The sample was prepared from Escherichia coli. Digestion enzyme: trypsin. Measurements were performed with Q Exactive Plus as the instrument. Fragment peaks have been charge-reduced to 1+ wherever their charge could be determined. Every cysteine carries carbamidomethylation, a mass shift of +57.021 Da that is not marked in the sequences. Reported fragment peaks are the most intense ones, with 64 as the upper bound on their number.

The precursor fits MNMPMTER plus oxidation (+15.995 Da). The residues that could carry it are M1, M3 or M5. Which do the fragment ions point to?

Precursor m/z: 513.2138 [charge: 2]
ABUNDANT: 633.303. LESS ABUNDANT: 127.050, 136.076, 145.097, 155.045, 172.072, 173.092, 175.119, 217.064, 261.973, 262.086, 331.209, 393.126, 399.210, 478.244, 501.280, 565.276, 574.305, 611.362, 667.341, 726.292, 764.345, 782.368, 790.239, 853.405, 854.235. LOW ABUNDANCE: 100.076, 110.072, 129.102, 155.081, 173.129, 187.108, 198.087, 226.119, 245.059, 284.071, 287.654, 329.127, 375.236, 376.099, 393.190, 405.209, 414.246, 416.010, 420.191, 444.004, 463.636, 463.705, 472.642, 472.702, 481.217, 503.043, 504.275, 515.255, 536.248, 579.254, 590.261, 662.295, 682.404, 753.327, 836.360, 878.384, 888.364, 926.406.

It is M1, and not M3, that fits b2+ at 262.086, y6+ at 764.345 and y7+ at 878.384. b2+ at 262.086, y5+ at 633.303 and y6+ at 764.345 can be explained by M1 but not by M5. The position is M1, as in M(ox)NMPMTER.

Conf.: very strong
Fragment assignments: y5+ (633.303), b2+ (262.086), y1+ (175.119), y6+ (764.345), b3+ (393.126), b2-NH3+ (245.059), y7+ (878.384), p-CH4SO++ (481.217), y4+ (536.248), y3+ (405.209), b2-CH4SO+ (198.087), b3-CH4SO+ (329.127), b3-NH3+ (376.099)